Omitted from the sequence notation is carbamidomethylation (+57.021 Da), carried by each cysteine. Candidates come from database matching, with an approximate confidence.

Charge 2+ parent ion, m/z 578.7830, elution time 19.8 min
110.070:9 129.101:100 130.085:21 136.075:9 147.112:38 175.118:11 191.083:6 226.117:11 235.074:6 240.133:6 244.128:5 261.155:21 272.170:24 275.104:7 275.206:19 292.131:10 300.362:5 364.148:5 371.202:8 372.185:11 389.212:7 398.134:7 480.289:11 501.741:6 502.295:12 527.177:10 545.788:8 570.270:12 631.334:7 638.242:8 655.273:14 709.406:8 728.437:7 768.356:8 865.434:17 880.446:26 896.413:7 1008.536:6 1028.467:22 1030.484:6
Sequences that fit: {"KM(+31.99)AYEIQNK": 0.90}
Modifications: dioxidation on M2 | Chemical formula: C49H81N13O17S | From protein: Small ribosomal subunit protein bS6 (rpsF, A5FE77) | Species: Flavobacterium johnsoniae | Precursor neutral mass: 1155.551 Da | Order not fixed by the main ion series: A3-Y4
Peak annotations:
110.070 9 n/a
129.101 100 y1-18
130.085 21 y1-17
136.075 9 immonium Y
147.112 38 y1
175.118 11 n/a
191.083 6 n/a
226.117 11 n/a
235.074 6 internal M(+31.99)A
240.133 6 n/a
244.128 5 y2-17
261.155 21 y2
272.170 24 n/a
275.104 7 b2-17
275.206 19 n/a
292.131 10 b2
300.362 5 n/a
364.148 5 internal AYE
371.202 8 y3-18
372.185 11 y3-17
389.212 7 y3
398.134 7 internal M(+31.99)AY
480.289 11 n/a
501.741 6 n/a
502.295 12 y4
527.177 10 internal M(+31.99)AYE
545.788 8 n/a
570.270 12 precursor-17^2
631.334 7 y5
638.242 8 b5-17
655.273 14 b5
709.406 8 n/a
728.437 7 n/a
768.356 8 b6
865.434 17 y7
880.446 26 n/a
896.413 7 b7
1008.536 6 n/a
1028.467 22 y8
1030.484 6 n/a

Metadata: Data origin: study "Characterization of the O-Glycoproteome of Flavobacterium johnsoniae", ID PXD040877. The sample comes from Flavobacterium johnsoniae UW101. Sample details: strain: UW101; material: soluble fraction; extract: SDS-PAGE gel bands, trypsin digest. Proteins were proteolysed with trypsin. Data acquired on Orbitrap Fusion Lumos.